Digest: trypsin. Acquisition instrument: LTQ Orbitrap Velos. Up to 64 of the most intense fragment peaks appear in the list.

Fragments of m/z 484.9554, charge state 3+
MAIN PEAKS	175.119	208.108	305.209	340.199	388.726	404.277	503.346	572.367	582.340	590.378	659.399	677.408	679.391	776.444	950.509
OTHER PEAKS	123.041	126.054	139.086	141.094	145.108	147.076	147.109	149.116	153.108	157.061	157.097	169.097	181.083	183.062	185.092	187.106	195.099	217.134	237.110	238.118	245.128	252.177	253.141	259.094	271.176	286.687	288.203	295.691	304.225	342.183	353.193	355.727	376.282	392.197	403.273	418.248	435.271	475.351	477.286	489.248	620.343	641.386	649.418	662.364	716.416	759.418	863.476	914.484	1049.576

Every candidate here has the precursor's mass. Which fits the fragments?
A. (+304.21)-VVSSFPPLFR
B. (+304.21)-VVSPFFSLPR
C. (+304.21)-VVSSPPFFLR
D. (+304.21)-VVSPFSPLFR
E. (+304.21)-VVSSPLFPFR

Selected: C, (+304.21)-VVSSPPFFLR.

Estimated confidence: very strong, 99%
Fragment assignments:
157.097  int(SP-CO)
169.097  int(VS-H2O)
175.119  y1
185.092  int(SP)
187.106  int(VS)
217.134  int(PF-CO)
245.128  int(PF)
271.176  y2-NH3
288.203  y2
340.199  y5 2+
342.183  int(PPF)
376.282  a1
388.726  y6 2+
392.197  int(PFF)
404.277  b1
418.248  y3-NH3
435.271  y3
475.351  a2
489.248  int(PPFF)
503.346  b2
572.367  b3-H2O
582.340  y4
590.378  b3
649.418  a4
659.399  b4-H2O
662.364  y5-NH3
677.408  b4
679.391  y5
759.418  y6-NH3
776.444  y6
863.476  y7
950.509  y8
1049.576  y9